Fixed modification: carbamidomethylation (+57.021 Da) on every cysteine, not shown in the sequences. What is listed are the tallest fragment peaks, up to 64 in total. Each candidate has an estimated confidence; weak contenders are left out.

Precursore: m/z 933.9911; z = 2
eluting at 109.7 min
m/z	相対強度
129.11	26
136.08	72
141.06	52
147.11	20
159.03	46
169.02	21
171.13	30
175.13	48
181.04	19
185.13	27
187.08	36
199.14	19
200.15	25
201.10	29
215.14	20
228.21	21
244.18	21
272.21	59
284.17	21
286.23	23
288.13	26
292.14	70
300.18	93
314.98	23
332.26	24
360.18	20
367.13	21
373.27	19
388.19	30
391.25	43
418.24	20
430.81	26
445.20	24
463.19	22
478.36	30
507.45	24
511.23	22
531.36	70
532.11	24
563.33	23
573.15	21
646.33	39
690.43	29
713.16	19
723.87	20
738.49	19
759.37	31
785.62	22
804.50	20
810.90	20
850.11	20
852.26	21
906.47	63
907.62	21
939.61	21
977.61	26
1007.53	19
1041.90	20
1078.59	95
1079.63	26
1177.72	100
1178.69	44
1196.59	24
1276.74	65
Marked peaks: 175.13 y1 +R, 288.13 y2 +L, 531.36 y4 +EN, 646.33 y5 +D, 759.37 y6 +L, 906.47 y7 +F, 977.61 y8 +A, 1078.59 y9 +T, 1177.72 y10 +V, 1276.74 y11 +V, 300.18 b2 +LW, 463.19 b3 +Y, 690.43 b5 +QV, 445.20 b3-H2O, 272.21 a2, 563.33 a4, 136.08 immonium Y, 159.03 immonium W, 907.62 y7 iso1, 1079.63 y9 iso1, 1178.69 y10 iso1
Proposed peptide: LWYQVVTAFLDENLR [near certain]
PTMs: none; Molecular formula: C88H131N21O24; Explained intensity: 49%; Cleavages seen: 12 of 14; Protein match: Peptidase S9, prolyl oligopeptidase (MSMEG_4633, A0R158); Protein positions: 638-652; Organism: Mycolicibacterium smegmatis; Neutral mass: 1865.968 Da; Order not fixed by the main ion series: L1-W2, E12-N13

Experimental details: Sampled organism(s): Mycolicibacterium smegmatis. Sample conditions: material: whole cells; medium: Middlebrook 7H9; time: mid-exponential phase (OD600 0.8); genotype: wild type. Digestion protease: trypsin. The instrument in this experiment was Orbitrap Fusion. Fragment tolerance: 0.5 m/z.